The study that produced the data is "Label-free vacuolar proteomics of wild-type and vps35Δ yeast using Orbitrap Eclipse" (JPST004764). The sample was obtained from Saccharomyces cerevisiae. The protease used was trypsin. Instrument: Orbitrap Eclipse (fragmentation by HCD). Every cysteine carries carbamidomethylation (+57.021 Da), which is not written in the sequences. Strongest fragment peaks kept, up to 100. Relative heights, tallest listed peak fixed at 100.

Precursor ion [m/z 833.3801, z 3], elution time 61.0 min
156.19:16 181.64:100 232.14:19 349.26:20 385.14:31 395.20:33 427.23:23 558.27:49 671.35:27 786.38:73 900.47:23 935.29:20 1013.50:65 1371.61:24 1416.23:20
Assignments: y2 (232.14), b4-H2O (385.14), y3 (395.20), y4 (558.27), y5 (671.35), y6 (786.38), y8 (1013.50), y11 (1371.61)
Possible peptides:
#1 EDSAITSIYFDNENLDLYYGR	0.90
Theoretical neutral mass: 2497.1285 Da; Cleavages seen: 7 of 20; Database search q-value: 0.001; From protein: Vacuolar transporter chaperone complex subunit 4 (VTC4, P47075); Species: Saccharomyces cerevisiae; Observed mass: 2497.118 Da